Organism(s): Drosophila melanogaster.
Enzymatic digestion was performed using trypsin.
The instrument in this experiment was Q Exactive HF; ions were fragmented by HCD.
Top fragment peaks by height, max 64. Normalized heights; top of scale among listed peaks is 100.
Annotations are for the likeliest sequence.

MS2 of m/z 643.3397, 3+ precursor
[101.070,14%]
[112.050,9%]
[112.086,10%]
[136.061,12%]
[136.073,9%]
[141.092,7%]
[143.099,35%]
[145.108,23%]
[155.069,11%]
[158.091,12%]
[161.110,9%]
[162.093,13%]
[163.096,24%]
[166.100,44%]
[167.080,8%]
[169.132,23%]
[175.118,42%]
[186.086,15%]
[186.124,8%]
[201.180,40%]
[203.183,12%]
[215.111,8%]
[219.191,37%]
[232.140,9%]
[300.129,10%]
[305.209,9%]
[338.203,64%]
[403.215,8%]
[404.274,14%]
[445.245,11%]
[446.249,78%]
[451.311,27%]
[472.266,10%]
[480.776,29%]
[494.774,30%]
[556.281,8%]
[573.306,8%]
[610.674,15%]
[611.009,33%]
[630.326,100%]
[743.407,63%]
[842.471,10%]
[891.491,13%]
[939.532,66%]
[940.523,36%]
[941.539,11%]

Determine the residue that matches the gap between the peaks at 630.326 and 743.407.
They sit 113.081 apart, and that matches leucine or isoleucine (L/I) (residue mass 113.084).

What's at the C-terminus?
Arginine (R)

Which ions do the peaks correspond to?
175.12  y1+ +R
232.14  y2+ +G
445.25  y4+ +NV
573.31  y5+ +Q
630.33  y6+ +G
743.41  y7+ +I
842.47  y8+ +V
939.53  y9+ +P
404.27  b1+ +[iTRAQ8plex]-V
338.20  b3++ +RD
158.09  y1-NH3+
215.11  y2-NH3+
556.28  y5-NH3+
891.49  b5-H3PO4+
446.25  b5-H3PO4++
494.77  b6-H3PO4++
610.67  precursor-H3PO4+++
186.09  GQ internal
300.13  GQN internal
101.07  immonium Q
112.09  immonium R-NH3
305.21  tag ion

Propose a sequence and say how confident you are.
[iTRAQ8plex]-VRDFS[Phospho]PVIGQNVGR - confident

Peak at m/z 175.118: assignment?
The signal at m/z 175.118 corresponds to y1+, namely the last residue (R), charge 1+.

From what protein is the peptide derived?
Ubiquitin carboxyl-terminal hydrolase (Usp8, Q8MQX4), residues 547 to 560; it is shared, with other genes numbering 1.

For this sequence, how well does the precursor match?
Theoretical m/z 643.3401; mass error -0.6 ppm.

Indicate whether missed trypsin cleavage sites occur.
1 missed, following R2.